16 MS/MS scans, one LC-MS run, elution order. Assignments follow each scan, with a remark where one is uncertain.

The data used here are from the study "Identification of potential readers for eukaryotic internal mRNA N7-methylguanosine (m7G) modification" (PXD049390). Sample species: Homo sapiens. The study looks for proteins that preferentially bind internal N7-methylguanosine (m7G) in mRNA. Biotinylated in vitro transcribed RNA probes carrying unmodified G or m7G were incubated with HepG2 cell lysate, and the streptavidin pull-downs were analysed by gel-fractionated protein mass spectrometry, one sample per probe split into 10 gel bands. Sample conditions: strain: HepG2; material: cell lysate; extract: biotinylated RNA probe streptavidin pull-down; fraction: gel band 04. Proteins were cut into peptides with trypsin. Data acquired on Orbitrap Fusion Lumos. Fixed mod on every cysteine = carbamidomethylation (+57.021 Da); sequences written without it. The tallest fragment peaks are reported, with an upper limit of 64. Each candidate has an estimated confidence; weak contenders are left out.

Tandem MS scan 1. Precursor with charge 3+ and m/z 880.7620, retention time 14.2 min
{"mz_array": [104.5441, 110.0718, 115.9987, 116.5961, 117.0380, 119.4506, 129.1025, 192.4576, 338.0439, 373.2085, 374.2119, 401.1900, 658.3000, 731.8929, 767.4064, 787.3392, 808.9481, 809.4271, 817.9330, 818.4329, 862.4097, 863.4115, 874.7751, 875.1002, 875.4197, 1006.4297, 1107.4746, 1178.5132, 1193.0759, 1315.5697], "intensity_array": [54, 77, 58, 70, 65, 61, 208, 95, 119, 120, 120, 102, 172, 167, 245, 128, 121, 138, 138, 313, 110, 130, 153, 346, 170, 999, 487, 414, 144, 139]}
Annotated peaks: y9 1006.43, y10 1107.47, y11 1178.51, y12 1315.57, y12^2 658.30, y16^2 863.41, b14^2 731.89, b15^2 767.41, b16^2 817.93, b16-17^2 809.43, precursor-17^3 875.10, imm. H 110.07
Possible identities:
1. KENSGAAEKPVTIHATPEGTSEACR 60%

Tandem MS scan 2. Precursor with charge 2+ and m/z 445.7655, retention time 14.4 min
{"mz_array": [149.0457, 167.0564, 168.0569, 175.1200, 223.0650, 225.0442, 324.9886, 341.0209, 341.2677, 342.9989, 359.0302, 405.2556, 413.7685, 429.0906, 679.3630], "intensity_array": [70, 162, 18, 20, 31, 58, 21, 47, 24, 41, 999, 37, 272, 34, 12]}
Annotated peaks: y1 175.12, a3 341.27, precursor-64^2 413.77
Possible identities:
1. RLVM(ox)SIR 60%

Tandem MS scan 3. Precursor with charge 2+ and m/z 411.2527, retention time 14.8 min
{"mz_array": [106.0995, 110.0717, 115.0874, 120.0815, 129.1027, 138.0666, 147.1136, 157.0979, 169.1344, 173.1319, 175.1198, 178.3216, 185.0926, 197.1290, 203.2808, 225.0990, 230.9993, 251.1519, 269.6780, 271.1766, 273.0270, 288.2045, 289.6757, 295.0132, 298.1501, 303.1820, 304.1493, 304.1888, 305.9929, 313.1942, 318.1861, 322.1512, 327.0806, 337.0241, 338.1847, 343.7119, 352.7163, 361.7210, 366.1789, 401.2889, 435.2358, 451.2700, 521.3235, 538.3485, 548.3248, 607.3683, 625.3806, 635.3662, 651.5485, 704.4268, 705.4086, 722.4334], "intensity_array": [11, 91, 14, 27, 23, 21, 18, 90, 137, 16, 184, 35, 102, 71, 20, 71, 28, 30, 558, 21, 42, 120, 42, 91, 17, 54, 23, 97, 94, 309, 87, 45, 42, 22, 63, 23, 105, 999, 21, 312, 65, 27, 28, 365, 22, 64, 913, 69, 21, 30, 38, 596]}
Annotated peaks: y1 175.12, y2 288.20, y3 401.29, y4 538.35, y4^2 269.68, y5 625.38, y5^2 313.19, y6 722.43, y6^2 361.72, b2 197.13, y2-17 271.18, y4-17 521.32, y5-18 607.37, y5-18^2 304.19, y6-18 704.43, y6-17 705.41, y6-18^2 352.72, a2 169.13, internal PS-28 157.10, internal PS 185.09, internal SH 225.10, internal HL 251.15, internal PSH 322.15, internal SHL 338.18, internal PSHL 435.24, internal SHLL 451.27, internal PSHLL 548.32, imm. H 110.07
Possible identities:
1. VPSHLLR 99%
Bonds covered: 6 of 6

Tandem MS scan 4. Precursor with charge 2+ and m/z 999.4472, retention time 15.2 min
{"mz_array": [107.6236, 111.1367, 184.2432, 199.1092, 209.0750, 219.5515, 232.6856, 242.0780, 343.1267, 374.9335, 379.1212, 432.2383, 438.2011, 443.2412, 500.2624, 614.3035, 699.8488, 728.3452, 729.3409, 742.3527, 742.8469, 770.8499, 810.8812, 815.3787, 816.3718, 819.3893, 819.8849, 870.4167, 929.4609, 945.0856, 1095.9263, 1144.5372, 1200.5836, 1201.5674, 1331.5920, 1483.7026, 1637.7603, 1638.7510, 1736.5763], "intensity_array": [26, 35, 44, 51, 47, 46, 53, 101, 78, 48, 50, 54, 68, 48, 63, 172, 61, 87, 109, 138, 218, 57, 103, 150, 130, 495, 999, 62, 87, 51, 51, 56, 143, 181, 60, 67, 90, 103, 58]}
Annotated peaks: y5 443.24, y6 500.26, y8 614.30, y9 728.35, y10 815.38, y14 1200.58, y17 1483.70, y17^2 742.35, y18^2 770.85, y19 1637.76, y19^2 819.39, y19-17^2 810.88, b3-18 242.08, b4-18 343.13, internal PGPGE 438.20, y19 isotope 1638.75
Possible identities:
1. DGSTPGPGEGSQLSNGGGGGPGR 90%
Bonds covered: 9 of 22

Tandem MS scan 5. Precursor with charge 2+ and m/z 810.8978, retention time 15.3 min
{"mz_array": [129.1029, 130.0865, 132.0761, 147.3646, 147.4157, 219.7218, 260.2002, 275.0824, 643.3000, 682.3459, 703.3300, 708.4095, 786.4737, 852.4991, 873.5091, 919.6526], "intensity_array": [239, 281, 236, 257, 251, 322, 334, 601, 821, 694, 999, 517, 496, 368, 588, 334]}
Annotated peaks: y2 260.20, y7 786.47, y8 873.51, b2 275.08, y1-18 129.10, y1-17 130.09
Possible identities:
1. NCSEEKSPQTSILK 90%
Bonds covered: 4 of 13

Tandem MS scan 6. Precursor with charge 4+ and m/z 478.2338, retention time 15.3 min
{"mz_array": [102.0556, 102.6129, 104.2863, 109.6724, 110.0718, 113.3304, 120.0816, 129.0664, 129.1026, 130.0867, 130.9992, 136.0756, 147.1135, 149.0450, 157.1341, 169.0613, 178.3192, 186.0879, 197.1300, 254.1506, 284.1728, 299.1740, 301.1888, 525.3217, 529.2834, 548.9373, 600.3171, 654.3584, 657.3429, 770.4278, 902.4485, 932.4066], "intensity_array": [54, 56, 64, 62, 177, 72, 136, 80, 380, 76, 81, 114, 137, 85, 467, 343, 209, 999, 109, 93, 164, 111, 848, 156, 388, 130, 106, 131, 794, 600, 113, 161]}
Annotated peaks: y1 147.11, y2 284.17, y4 525.32, y5 654.36, y7 902.45, y1-18 129.10, y1-17 130.09, a2 157.13, imm. E 102.06, imm. H 110.07, imm. F 120.08
Possible identities:
1. AIKEM(ox)GFTNM(ox)TEIQHK 90%
Bonds covered: 5 of 15
Further peaks fit a co-eluting peptide: GQIGAPMPGK [z=2] - b2 186.09, b3 299.17, y3 301.19, y5 529.28, y6 600.32, y7 657.34, y8 770.43

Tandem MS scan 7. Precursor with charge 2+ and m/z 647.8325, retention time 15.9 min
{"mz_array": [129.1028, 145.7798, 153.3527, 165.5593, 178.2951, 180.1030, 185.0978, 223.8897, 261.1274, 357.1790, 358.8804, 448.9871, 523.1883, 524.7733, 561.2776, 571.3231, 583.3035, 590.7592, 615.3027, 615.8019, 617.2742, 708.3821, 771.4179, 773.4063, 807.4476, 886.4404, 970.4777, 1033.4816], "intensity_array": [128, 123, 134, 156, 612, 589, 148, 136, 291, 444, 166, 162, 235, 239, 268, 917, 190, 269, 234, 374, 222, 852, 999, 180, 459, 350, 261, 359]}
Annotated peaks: y5 571.32, y6 708.38, y7 807.45, b3 357.18, y9-18^2 524.77
Possible identities:
1. LDQMVHPVAER 90%
Bonds covered: 4 of 10

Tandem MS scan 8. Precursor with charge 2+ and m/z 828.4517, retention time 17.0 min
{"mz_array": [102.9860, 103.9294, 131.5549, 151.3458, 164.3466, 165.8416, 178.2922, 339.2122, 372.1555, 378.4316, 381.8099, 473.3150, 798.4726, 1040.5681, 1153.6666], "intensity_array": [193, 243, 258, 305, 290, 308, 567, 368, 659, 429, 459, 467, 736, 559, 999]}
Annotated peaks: y4 473.32, y7 798.47, y9 1040.57, y10 1153.67, b4-18 372.16
Possible identities:
1. NSSTIIQNPVETPKK 90%
Bonds covered: 4 of 14

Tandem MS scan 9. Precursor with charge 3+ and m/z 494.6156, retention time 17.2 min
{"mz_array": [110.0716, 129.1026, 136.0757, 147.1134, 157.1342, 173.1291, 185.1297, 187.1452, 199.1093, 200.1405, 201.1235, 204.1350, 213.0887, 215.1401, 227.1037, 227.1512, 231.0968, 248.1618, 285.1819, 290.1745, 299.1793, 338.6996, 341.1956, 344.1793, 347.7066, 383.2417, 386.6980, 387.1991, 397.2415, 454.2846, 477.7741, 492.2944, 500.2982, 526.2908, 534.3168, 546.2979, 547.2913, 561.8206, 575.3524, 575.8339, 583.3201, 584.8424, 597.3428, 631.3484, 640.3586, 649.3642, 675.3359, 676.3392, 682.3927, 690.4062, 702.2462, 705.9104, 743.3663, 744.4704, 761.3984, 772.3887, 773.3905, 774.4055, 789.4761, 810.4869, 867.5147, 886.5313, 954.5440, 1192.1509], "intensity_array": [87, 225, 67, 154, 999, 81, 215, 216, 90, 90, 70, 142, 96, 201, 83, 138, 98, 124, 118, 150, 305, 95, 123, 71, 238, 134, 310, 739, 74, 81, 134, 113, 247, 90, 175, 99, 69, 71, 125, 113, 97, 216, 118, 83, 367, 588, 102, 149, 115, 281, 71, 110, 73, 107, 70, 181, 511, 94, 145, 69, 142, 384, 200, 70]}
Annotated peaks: y1 147.11, y2 204.14, y3 341.20, y4 454.28, y5 583.32, y6 682.39, y7 810.49, y8 867.51, y9 954.54, y9^2 477.77, y10^2 534.32, y11^2 584.84, y12^2 649.36, y13^2 705.91, b2 185.13, y1-18 129.10, y7-17^2 397.24, y11-18^2 575.83, y12-18^2 640.36, b12-17^2 631.35, a2 157.13, imm. H 110.07
Possible identities:
1. AIETLSGKVELHGK 99%
Bonds covered: 13 of 13

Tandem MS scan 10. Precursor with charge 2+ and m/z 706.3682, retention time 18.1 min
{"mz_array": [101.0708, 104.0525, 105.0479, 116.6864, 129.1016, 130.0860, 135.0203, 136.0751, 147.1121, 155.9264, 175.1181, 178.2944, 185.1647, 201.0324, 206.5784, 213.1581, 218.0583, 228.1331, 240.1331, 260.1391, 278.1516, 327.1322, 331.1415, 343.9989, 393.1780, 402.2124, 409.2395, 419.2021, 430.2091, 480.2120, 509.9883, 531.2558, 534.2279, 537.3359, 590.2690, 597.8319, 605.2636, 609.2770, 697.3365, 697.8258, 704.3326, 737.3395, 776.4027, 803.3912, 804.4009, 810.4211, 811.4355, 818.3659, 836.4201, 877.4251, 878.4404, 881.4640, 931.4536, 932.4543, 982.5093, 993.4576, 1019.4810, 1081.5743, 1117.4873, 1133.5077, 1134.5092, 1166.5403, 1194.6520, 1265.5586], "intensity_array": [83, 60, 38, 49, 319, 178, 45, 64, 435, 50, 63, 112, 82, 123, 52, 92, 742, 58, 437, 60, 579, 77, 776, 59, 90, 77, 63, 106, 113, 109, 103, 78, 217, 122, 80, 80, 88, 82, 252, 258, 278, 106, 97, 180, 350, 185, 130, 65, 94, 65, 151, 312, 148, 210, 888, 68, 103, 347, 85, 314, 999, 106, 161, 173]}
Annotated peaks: y1 147.11, y3 409.24, y4 537.34, y7 810.42, y8 881.46, y9 982.51, y10 1081.57, y11 1194.65, y11^2 597.83, b2 218.06, b3 331.14, b4 430.21, b5 531.26, b11 1166.54, y1-18 129.10, y1-17 130.09, a4 402.21, imm. Y 136.08
Possible identities:
1. GCLVTASADKYVK 99%
Bonds covered: 9 of 12
Further peaks fit a co-eluting peptide: RFDDAVVQSDMK [z=2] - y2 278.15, y3 393.18, b3 419.20, b4 534.23, b5 605.26, b6 704.33, b7 803.39, b8 931.45, b10 1133.51

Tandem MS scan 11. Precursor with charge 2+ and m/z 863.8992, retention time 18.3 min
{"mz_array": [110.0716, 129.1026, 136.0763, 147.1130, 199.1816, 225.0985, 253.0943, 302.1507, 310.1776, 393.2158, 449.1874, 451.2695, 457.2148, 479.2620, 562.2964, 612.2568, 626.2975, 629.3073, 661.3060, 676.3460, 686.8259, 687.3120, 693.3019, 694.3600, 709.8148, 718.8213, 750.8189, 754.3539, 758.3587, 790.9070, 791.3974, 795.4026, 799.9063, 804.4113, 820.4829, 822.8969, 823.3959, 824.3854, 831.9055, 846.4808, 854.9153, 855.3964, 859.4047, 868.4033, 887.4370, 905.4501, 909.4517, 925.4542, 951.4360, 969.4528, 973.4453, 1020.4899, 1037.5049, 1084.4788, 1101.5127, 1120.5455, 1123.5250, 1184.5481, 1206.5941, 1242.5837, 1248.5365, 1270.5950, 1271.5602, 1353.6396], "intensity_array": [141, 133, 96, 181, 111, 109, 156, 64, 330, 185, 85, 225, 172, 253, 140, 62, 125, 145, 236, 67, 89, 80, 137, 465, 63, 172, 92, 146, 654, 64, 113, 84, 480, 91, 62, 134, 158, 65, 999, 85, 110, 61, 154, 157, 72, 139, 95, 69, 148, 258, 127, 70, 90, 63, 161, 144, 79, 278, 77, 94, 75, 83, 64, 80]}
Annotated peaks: y1 147.11, y2 310.18, y3 457.21, y5 661.31, y6 758.36, y7 859.40, y8 973.45, y9 1101.51, y10 1248.54, y11^2 693.30, y12^2 750.82, b4 479.26, b5 626.30, b6 754.35, b7 868.40, b8 969.45, b10 1123.53, b11 1270.60, y1-18 129.10, y3-64 393.22, y6-64 694.36, y7-64 795.40, y8-64 909.45, y9-64 1037.50, y9-17 1084.48, y10-64 1184.55, y12-64^2 718.82, b5-64 562.30, b8-64 905.45, b8-18 951.44, b11-64 1206.59, b12-64 1353.64, a2 199.18, a4 451.27, precursor-64^2 831.91, precursor-17^2 855.40, internal DH-28 225.10, internal DH 253.09, internal PGF 302.15, internal PGFM(ox) 449.19, imm. H 110.07, imm. Y 136.08
Possible identities:
1. LLDHM(ox)QNTPGFM(ox)YK 99%
Bonds covered: 12 of 13

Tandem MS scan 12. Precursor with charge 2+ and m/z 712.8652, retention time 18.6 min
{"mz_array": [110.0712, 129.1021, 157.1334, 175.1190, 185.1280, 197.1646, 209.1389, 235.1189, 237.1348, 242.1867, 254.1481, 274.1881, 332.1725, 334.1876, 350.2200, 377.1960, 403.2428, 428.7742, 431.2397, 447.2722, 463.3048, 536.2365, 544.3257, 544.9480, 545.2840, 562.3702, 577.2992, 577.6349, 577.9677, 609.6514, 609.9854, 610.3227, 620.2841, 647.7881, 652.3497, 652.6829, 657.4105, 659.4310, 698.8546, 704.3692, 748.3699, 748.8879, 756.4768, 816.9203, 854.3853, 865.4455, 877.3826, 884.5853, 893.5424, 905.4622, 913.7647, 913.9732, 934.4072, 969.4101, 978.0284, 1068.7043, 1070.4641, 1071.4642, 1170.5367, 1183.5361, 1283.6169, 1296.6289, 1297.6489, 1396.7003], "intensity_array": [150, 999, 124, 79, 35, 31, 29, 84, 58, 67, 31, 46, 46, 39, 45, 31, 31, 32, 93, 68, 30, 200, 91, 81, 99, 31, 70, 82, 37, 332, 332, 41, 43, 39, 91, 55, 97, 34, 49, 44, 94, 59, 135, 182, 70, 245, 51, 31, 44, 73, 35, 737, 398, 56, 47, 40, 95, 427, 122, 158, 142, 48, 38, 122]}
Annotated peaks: y1 175.12, y2 274.19, y7 854.39, y8 969.41, y9 1070.46, y10 1183.54, y11 1296.63, b2 242.19
Possible identities:
1. KLLTDGYACEVR 90%
Bonds covered: 7 of 11
Further peaks fit a co-eluting peptide: ALKPPHVILVHGEQNEMAR [z=3] - b2 185.13, y3 377.20, y5 620.28, y7 877.38, y8 934.41, y9 1071.46, y10 1170.54, y11 1283.62, y12 1396.70

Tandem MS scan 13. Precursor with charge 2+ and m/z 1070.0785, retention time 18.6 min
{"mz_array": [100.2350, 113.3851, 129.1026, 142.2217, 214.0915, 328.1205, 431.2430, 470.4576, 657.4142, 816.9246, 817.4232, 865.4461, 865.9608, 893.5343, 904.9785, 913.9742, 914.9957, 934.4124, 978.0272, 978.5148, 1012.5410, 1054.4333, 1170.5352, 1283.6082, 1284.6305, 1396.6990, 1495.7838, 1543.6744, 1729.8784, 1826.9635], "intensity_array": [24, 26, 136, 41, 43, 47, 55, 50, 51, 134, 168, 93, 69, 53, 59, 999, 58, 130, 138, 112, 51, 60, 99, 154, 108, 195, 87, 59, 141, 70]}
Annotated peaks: y8 934.41, y10 1170.54, y11 1283.61, y12 1396.70, y13 1495.78, y14^2 816.92, y15 1729.88, y15^2 865.45, y16 1826.96, y16^2 913.97, y17^2 978.03, y9-17 1054.43, y16-18^2 904.98, internal PPHV 431.24, internal PPHVIL 657.41, y14^2 isotope 817.42
Possible identities:
1. ALKPPHVILVHGEQNEMAR 99%
Bonds covered: 9 of 18

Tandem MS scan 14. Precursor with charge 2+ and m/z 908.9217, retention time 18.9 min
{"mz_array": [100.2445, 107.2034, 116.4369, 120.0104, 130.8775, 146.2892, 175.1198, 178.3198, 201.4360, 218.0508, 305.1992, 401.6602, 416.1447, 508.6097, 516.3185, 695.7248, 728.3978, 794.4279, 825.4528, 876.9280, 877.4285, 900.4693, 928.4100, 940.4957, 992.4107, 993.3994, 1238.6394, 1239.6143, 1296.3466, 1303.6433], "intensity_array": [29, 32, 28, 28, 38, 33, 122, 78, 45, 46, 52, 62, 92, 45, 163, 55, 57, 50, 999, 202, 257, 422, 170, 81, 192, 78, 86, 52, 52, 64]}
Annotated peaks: y1 175.12, y4 516.32, y6 728.40, y7 825.45, b4 416.14, b9 992.41, y11-64 1238.64, b9-64 928.41, precursor-64^2 876.93, precursor-64^2 isotope 877.43
Possible identities:
1. DGENVSM(ox)KDPPDLLDR 90%
Bonds covered: 5 of 15

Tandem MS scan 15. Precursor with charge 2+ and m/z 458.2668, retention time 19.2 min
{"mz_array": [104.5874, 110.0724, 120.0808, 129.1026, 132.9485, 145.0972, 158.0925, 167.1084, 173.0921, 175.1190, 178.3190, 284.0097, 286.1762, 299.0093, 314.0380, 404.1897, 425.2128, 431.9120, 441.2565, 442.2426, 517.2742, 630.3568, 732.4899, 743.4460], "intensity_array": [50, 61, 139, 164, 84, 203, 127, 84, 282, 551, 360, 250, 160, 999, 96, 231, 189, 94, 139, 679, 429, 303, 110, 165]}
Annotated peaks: y1 175.12, y4 404.19, y5 517.27, y6 630.36, y7 743.45, b2 173.09, b3 286.18, y1-17 158.09, a2 145.10
Possible identities:
1. TALILGGDR 99%
Bonds covered: 5 of 8

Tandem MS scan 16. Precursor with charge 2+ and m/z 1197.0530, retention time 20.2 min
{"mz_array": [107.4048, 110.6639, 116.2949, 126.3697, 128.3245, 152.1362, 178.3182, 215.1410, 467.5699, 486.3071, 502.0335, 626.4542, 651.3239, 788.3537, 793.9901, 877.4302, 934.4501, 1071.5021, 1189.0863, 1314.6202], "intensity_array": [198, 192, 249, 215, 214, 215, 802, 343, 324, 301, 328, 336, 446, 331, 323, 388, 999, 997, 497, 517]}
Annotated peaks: y5 651.32, y7 877.43, y8 934.45, y9 1071.50, y12 1314.62, b2 215.14
Possible identities:
1. LTVNYEQCASGVHGPEGFHYK 90%
Bonds covered: 6 of 20